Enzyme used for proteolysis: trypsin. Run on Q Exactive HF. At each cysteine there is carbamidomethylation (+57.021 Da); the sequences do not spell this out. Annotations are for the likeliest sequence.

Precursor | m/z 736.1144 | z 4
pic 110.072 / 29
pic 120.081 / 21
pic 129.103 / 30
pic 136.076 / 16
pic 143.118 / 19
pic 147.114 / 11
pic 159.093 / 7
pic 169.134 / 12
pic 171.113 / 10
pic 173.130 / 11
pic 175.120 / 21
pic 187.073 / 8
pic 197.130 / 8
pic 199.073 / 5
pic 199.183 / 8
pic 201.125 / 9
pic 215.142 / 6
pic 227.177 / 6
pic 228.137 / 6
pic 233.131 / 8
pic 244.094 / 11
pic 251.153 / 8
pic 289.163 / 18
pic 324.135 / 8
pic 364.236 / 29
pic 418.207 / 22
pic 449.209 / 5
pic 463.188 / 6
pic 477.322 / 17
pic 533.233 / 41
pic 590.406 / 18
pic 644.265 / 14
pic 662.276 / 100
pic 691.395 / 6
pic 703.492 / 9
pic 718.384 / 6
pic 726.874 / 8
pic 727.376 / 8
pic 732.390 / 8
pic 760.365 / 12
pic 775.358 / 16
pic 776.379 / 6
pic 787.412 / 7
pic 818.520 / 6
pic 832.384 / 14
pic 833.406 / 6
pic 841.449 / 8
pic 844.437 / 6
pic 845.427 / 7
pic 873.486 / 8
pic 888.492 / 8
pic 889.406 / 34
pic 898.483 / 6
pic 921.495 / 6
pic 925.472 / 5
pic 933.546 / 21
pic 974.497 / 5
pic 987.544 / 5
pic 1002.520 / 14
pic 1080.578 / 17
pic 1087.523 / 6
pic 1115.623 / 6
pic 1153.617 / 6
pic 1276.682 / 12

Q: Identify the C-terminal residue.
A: R (arginine).

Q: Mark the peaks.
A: 175.120 y1+ +R; 289.163 y2+ +N; 418.207 y3+ +E; 533.233 y4+ +D; 662.276 y5+ +E; 775.358 y6+ +I; 832.384 y7+ +G; 889.406 y8+ +G; 227.177 b2+ +LL; 364.236 b3+ +H; 477.322 b4+ +L; 590.406 b5+ +L; 703.492 b6+ +L; 818.520 b7+ +D; 933.546 b8+ +D; 1080.578 b9+ +M[Oxidation]; 644.265 y5-H2O+; 925.472 b16-NH3++; 199.183 a2+; 143.118 internal-GI-CO; 169.134 internal-PV-CO; 171.113 internal-GI; 187.073 internal-GE; 197.130 internal-PV; 228.137 internal-GGI; 244.094 internal-EN; 251.153 internal-LH; 463.188 internal-PYSD; 110.072 imm. H; 136.076 imm. Y

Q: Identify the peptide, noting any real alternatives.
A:
1) LLHLLLDDM[Oxidation]PVKPYSDGEGGIEDENR (almost certain, 99%)

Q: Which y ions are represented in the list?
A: y1, y2, y3, y4, y5, y6, y7 and y8.